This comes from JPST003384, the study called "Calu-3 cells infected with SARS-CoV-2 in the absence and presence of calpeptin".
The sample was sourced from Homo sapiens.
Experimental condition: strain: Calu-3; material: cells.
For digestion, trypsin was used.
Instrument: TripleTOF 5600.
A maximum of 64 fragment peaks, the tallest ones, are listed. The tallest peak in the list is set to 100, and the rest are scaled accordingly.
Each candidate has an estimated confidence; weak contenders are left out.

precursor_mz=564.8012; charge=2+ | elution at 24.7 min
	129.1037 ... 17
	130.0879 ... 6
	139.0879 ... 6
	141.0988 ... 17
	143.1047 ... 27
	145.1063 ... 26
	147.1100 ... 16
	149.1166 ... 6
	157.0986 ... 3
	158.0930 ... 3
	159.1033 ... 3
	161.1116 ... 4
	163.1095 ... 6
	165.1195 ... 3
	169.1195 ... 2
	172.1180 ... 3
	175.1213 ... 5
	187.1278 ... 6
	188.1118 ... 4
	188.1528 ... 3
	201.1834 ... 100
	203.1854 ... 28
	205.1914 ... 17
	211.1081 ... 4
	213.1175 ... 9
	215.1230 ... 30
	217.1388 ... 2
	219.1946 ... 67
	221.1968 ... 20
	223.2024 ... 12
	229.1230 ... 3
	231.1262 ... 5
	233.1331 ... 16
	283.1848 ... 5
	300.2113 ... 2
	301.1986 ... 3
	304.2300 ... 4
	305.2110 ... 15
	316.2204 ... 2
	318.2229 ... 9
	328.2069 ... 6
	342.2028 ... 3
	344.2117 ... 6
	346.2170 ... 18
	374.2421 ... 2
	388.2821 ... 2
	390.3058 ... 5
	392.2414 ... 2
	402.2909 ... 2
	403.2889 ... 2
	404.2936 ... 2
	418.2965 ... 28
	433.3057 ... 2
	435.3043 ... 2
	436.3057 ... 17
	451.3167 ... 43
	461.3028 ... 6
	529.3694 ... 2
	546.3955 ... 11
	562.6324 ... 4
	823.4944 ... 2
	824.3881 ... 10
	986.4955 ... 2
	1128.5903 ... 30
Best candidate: [iTRAQ8plex]-SFSAQER
How sure: strong
Modified residues: an iTRAQ 8-plex tag on the N-terminus | Precursor error: +0.0 ppm | Matched intensity: 8% | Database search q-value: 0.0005 | Precursor neutral mass: 1127.588 Da | Order not fixed by the main ion series: F2-E6
Fragment ions:
	129.1037 ... 17 unassigned
	130.0879 ... 6 unassigned
	139.0879 ... 6 unassigned
	141.0988 ... 17 unassigned
	143.1047 ... 27 unassigned
	145.1063 ... 26 unassigned
	147.1100 ... 16 unassigned
	149.1166 ... 6 unassigned
	157.0986 ... 3 unassigned
	158.0930 ... 3 y1-NH3
	159.1033 ... 3 unassigned
	161.1116 ... 4 unassigned
	163.1095 ... 6 unassigned
	165.1195 ... 3 unassigned
	169.1195 ... 2 unassigned
	172.1180 ... 3 unassigned
	175.1213 ... 5 y1
	187.1278 ... 6 unassigned
	188.1118 ... 4 unassigned
	188.1528 ... 3 unassigned
	201.1834 ... 100 unassigned
	203.1854 ... 28 unassigned
	205.1914 ... 17 unassigned
	211.1081 ... 4 unassigned
	213.1175 ... 9 unassigned
	215.1230 ... 30 unassigned
	217.1388 ... 2 unassigned
	219.1946 ... 67 unassigned
	221.1968 ... 20 unassigned
	223.2024 ... 12 unassigned
	229.1230 ... 3 unassigned
	231.1262 ... 5 unassigned
	233.1331 ... 16 unassigned
	283.1848 ... 5 unassigned
	300.2113 ... 2 unassigned
	301.1986 ... 3 unassigned
	304.2300 ... 4 unassigned
	305.2110 ... 15 whole tag
	316.2204 ... 2 unassigned
	318.2229 ... 9 unassigned
	328.2069 ... 6 unassigned
	342.2028 ... 3 unassigned
	344.2117 ... 6 unassigned
	346.2170 ... 18 unassigned
	374.2421 ... 2 unassigned
	388.2821 ... 2 unassigned
	390.3058 ... 5 unassigned
	392.2414 ... 2 b1
	402.2909 ... 2 unassigned
	403.2889 ... 2 unassigned
	404.2936 ... 2 unassigned
	418.2965 ... 28 unassigned
	433.3057 ... 2 unassigned
	435.3043 ... 2 unassigned
	436.3057 ... 17 unassigned
	451.3167 ... 43 unassigned
	461.3028 ... 6 unassigned
	529.3694 ... 2 unassigned
	546.3955 ... 11 unassigned
	562.6324 ... 4 unassigned
	823.4944 ... 2 unassigned
	824.3881 ... 10 unassigned
	986.4955 ... 2 unassigned
	1128.5903 ... 30 precursor